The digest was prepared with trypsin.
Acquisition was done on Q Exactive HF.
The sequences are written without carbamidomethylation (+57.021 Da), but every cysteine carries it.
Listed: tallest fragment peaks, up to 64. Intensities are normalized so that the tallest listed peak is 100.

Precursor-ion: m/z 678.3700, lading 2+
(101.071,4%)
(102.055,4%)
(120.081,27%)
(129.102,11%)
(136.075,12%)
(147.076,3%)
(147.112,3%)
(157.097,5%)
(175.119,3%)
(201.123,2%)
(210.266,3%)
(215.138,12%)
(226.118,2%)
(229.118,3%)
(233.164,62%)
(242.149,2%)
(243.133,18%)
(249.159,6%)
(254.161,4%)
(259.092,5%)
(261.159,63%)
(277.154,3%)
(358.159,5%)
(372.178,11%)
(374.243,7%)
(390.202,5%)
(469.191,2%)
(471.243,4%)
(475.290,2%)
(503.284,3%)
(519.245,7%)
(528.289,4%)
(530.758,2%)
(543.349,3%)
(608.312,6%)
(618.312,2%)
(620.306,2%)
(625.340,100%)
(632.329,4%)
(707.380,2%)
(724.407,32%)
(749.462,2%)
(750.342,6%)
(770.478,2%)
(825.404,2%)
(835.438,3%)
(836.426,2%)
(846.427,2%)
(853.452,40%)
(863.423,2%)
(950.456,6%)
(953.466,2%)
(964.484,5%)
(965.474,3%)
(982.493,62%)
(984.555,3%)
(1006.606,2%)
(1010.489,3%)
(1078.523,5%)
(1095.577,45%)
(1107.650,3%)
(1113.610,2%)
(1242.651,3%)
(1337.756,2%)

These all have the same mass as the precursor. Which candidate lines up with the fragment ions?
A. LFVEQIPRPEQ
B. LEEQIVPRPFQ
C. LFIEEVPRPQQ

Best fit: C
A count of matched b and y ions gives 4 for A, 6 for B and 13 for C.

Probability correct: 99%
Labelled peaks:
625.34  y5
261.16  b2
233.16  a2
982.49  y8
1095.58  y9
853.45  y7
724.41  y6
120.08  Imm-F
243.13  int IE
215.14  int IE-CO
372.18  int IEE
519.25  int FIEE
374.24  b3
608.31  y5-NH3
259.09  int EE
964.48  y8-H2O
390.20  int FIE
358.16  int EEV
254.16  int PR
528.29  y4
102.06  Imm-E
101.07  Imm-Q
471.24  int IEEV
632.33  b5
503.28  b4
1242.65  y10
229.12  int EV
965.47  y8-NH3
984.56  b8
147.08  y1
835.44  y7-H2O
226.12  int PQ
201.12  int EV-CO
475.29  a4
836.43  y7-NH3
707.38  y6-NH3